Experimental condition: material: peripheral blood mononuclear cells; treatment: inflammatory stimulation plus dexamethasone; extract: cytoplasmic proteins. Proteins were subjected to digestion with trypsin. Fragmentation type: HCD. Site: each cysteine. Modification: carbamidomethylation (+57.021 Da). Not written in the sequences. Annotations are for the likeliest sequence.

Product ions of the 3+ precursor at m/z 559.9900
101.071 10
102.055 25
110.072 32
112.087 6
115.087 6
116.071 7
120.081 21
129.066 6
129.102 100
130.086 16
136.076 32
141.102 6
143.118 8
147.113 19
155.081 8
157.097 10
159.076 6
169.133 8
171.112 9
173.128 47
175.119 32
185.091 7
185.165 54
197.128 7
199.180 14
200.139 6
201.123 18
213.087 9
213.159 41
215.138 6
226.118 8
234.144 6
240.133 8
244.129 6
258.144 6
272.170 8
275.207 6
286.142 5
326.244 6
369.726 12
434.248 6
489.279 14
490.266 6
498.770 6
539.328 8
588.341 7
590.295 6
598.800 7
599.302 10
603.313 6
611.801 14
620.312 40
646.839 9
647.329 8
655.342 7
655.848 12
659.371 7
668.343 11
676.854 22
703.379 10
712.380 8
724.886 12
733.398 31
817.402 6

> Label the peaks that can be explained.
175.12 (y1+) | 272.17 (y2+) | 369.73 (y6++) | 434.25 (y7++) | 498.77 (y8++) | 620.31 (y11++) | 676.85 (y12++) | 733.40 (y13++) | 213.16 (b2+) | 326.24 (b3+) | 611.80 (y11-NH3++) | 668.34 (y12-NH3++) | 724.89 (y13-NH3++) | 185.17 (a2+) | 102.06 (E immonium) | 112.09 (R-NH3 immonium)

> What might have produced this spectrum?
LVLLGGEEEGPRRPR, very likely, 90%

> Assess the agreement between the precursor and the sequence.
Calculated m/z: 559.9847; error: +9.5 ppm.

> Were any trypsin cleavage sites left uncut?
After R12; 1 in total.

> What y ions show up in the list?
y1, y2, y6, y7, y8, y11, y12 and y13.